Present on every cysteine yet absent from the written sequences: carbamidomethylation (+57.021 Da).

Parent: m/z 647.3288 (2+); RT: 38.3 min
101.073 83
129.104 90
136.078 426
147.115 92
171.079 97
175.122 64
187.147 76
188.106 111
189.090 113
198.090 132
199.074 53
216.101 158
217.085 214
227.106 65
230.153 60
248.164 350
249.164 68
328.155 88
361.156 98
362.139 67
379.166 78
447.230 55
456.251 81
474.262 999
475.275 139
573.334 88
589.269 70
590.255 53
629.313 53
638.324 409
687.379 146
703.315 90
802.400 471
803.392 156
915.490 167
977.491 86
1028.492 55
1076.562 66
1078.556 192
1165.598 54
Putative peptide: QSYLDNVPETK
Conf.: 0.99
Formula: C56H88N14O21
Calculated mass: 1292.6248 Da
Precursor error: +14.1 ppm
Bonds covered: 9 of 10
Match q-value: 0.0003
Protein: Glycosyl transferase family 1 domain-containing protein (CNY62_04685, A0A1D2LXV5)
Location: 579-589
Organism: Brochothrix thermosphacta
Precursor neutral mass: 1292.643 Da
Identified fragments:
* 101.073 = a1+
* 129.104 = y1-H2O+
* 136.078 = imm. Y
* 147.115 = y1+
* 188.106 = a2+
* 198.090 = b2-H2O+
* 199.074 = b2-NH3+
* 216.101 = b2+
* 227.106 = internal-PE
* 230.153 = y2-H2O+
* 248.164 = y2+
* 328.155 = internal-PET
* 361.156 = b3-H2O+
* 362.139 = b3-NH3+
* 379.166 = b3+
* 456.251 = y4-H2O+
* 474.262 = y4+
* 573.334 = y5+
* 589.269 = b5-H2O+
* 590.255 = b5-NH3+
* 638.324 = p-H2O++
* 687.379 = y6+
* 703.315 = b6-H2O+
* 802.400 = y7+
* 915.490 = y8+
* 1028.492 = b9-H2O+
* 1078.556 = y9+
* 1165.598 = y10+

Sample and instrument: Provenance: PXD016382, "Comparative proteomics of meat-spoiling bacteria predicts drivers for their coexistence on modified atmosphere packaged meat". Sample conditions: material: bacterial cells; medium: meat simulation medium; time: exponential growth phase. Peptides were generated by digestion with trypsin. MS/MS on Q Exactive HF-X, fragmentation by HCD.